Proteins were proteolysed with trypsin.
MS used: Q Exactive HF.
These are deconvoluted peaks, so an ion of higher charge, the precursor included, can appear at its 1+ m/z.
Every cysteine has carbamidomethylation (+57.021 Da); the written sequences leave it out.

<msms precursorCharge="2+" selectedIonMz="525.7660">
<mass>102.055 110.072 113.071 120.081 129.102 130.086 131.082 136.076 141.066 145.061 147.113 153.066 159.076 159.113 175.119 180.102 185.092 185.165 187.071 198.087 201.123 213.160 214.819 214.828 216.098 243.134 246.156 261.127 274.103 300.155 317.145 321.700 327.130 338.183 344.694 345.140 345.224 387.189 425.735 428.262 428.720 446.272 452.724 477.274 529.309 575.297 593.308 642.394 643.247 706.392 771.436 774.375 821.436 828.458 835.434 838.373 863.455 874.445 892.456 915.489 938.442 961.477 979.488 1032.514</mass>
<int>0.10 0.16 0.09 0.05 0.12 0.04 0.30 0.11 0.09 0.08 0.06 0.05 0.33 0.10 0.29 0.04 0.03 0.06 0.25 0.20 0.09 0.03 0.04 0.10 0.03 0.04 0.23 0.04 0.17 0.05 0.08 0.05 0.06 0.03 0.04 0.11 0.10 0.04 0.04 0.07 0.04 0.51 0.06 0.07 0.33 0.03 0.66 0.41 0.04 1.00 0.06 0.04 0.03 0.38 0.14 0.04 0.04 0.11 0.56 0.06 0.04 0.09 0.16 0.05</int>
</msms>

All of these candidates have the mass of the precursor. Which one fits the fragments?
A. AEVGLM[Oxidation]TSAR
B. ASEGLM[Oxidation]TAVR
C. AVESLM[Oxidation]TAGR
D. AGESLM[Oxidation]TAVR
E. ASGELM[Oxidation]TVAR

E, ASGELM[Oxidation]TVAR.

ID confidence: confident
Fragment annotation: immonium E 102.055; a2 131.082; b2-H2O 141.066; internal-SG 145.061; b2 159.076; y1 175.119; internal-GE 187.071; b3-H2O 198.087; internal-TV 201.123; b3 216.098; internal-EL 243.134; y2 246.156; internal-LM[Oxidation] 261.127; internal-SGE 274.103; internal-GEL 300.155; a4 317.145; b4-H2O 327.130; y6-H2O^2 344.694; b4 345.140; y3 345.224; internal-SGEL 387.189; y4-H2O 428.262; y4 446.272; y5-CH4SO 529.309; y5-H2O 575.297; y5 593.308; y6-CH4SO 642.394; y6 706.392; y7-CH4SO 771.436; y8-CH4SO 828.458; y7 835.434; y8-H2O 874.445; y8 892.456; y9-CH4SO 915.489; y9-H2O 961.477; y9 979.488